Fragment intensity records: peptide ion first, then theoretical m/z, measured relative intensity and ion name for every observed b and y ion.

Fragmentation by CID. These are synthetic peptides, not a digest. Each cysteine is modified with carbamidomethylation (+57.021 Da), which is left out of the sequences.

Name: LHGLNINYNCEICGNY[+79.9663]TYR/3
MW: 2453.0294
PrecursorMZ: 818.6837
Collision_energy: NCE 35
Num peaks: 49
251.150 3 b2
268.153 3 b5²⁺
324.695 2 b6²⁺
338.182 5 y2
341.633 6 y4²⁺
398.655 5 y5²⁺
421.256 5 b4
427.166 7 y6²⁺
439.230 14 y3
463.248 5 b8²⁺
507.181 61 y7²⁺
520.270 8 b9²⁺
535.299 24 b5
563.723 23 y8²⁺
600.285 12 b10²⁺
628.244 9 y9²⁺
648.383 34 b6
664.806 47 b11²⁺
682.260 20 y4
708.260 26 y10²⁺
721.348 47 b12²⁺
762.426 32 b7
765.281 48 y11²⁺
796.303 56 y5
801.364 100 b13²⁺
829.874 6 b14²⁺
846.813 14 y12²⁺
853.324 74 y6
886.896 6 b15²⁺
903.834 22 y13²⁺
925.489 23 b8
960.376 2 y14²⁺
1008.411 17 b16²⁺
1013.355 65 y7
1017.398 11 y15²⁺
1039.532 19 b9
1058.934 10 b17²⁺
1073.940 3 y16²⁺
1102.450 10 y17²⁺
1126.439 32 y8
1140.466 10 b18²⁺
1170.980 3 y18²⁺
1199.563 5 b10
1255.481 5 y9
1328.605 15 b11
1415.512 2 y10
1441.689 20 b12
1529.555 1 y11
1601.720 1 b13

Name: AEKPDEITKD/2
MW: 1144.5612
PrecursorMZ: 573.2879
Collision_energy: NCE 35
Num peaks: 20
201.087 4 b2
262.140 7 y2
329.182 3 b3
360.674 2 y6²⁺
363.187 11 y3
409.201 2 y7²⁺
442.722 2 b8²⁺
473.248 66 y8²⁺
476.271 7 y4
506.769 8 b9²⁺
537.769 7 y9²⁺
541.262 15 b5
605.314 10 y5
670.304 4 b6
720.341 4 y6
783.388 19 b7
817.394 100 y7
884.436 29 b8
945.489 10 y8
1012.531 1 b9

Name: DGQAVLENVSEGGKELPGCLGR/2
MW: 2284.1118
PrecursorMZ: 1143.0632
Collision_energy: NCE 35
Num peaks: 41
372.151 5 b4
471.220 6 b5
505.255 4 y4
562.277 7 y5
584.304 4 b6
636.822 3 y12²⁺
659.329 100 y6
680.338 3 y13²⁺
713.346 6 b7
757.360 2 b15²⁺
772.413 38 y7
786.894 7 y15²⁺
827.389 6 b8
851.415 7 y16²⁺
862.429 3 b17²⁺
901.456 32 y8
907.957 14 y17²⁺
926.458 20 b9
957.491 15 y18²⁺
970.955 4 b19²⁺
993.010 7 y19²⁺
1013.490 7 b10
1027.497 4 b20²⁺
1029.551 18 y9
1056.007 4 b21²⁺
1085.550 92 y21²⁺
1086.572 39 y10
1199.554 2 b12
1256.575 8 b13
1272.636 15 y12
1359.669 55 y13
1384.670 3 b14
1458.737 15 y14
1513.713 19 b15
1572.780 20 y15
1626.797 37 b16
1701.823 11 y16
1780.871 2 b18
1814.906 11 y17
1913.975 3 y18
1940.902 1 b19

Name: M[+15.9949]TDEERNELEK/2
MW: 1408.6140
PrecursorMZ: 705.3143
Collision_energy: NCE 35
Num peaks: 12
276.155 25 y2
389.239 25 y3
511.198 25 b8²⁺
523.759 50 y8²⁺
581.273 25 y9²⁺
632.325 38 y5
788.426 38 y6
917.469 38 y7
1021.389 62 b8
1046.511 38 y8
1134.473 88 b9
1263.516 100 b10

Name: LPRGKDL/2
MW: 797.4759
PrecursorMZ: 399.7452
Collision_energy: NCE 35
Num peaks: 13
132.102 3 y1
211.144 1 b2
247.129 13 y2
276.684 3 b5²⁺
294.677 3 y5²⁺
334.198 67 b6²⁺
343.203 100 y6²⁺
367.245 5 b3
375.224 2 y3
552.362 27 b5
588.346 3 y5
667.389 12 b6
685.399 28 y6

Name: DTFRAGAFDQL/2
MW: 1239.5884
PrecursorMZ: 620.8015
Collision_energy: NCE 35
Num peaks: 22
217.082 4 b2
260.160 12 y2
364.150 2 b3
375.187 20 y3
433.711 4 b8²⁺
491.225 14 b9²⁺
512.764 18 y9²⁺
520.251 31 b4
522.256 20 y4
555.254 100 b10²⁺
563.288 4 y10²⁺
591.289 22 b5
593.293 25 y5
648.310 14 b6
650.314 10 y6
719.347 39 b7
721.352 20 y7
866.416 55 b8
877.453 8 y8
981.442 20 b9
1024.521 6 y9
1109.501 6 b10

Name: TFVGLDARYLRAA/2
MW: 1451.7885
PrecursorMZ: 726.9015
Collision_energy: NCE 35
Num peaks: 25
249.123 8 b2
317.193 3 y3
348.192 2 b3
375.224 13 y6²⁺
405.213 2 b4
410.743 100 y7²⁺
430.277 4 y4
468.257 4 y8²⁺
518.297 2 b5
524.799 2 y9²⁺
553.309 5 y10²⁺
593.341 18 y5
602.844 10 y11²⁺
633.324 8 b6
646.859 46 b11²⁺
676.378 5 y12²⁺
682.378 10 b12²⁺
704.361 4 b7
749.442 2 y6
820.479 21 y7
860.462 6 b8
935.506 4 y8
1023.526 3 b9
1105.611 2 y10
1136.610 5 b10

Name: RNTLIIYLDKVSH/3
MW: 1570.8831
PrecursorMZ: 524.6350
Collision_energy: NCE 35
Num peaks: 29
156.077 5 y1
235.640 6 y4²⁺
243.109 10 y2
293.153 2 y5²⁺
299.687 4 b5²⁺
342.177 9 y3
349.695 10 y6²⁺
356.229 6 b6²⁺
372.199 6 b3
431.227 43 y7²⁺
437.761 9 b7²⁺
470.272 13 y4
485.283 25 b4
487.769 15 y8²⁺
494.303 3 b8²⁺
544.311 3 y9²⁺
585.299 60 y5
598.367 100 b5
600.853 2 y10²⁺
651.377 10 y11²⁺
665.398 14 b11²⁺
698.383 56 y6
708.398 17 y12²⁺
711.451 83 b6
861.446 43 y7
874.515 30 b7
974.531 9 y8
987.599 6 b8
1102.625 8 b9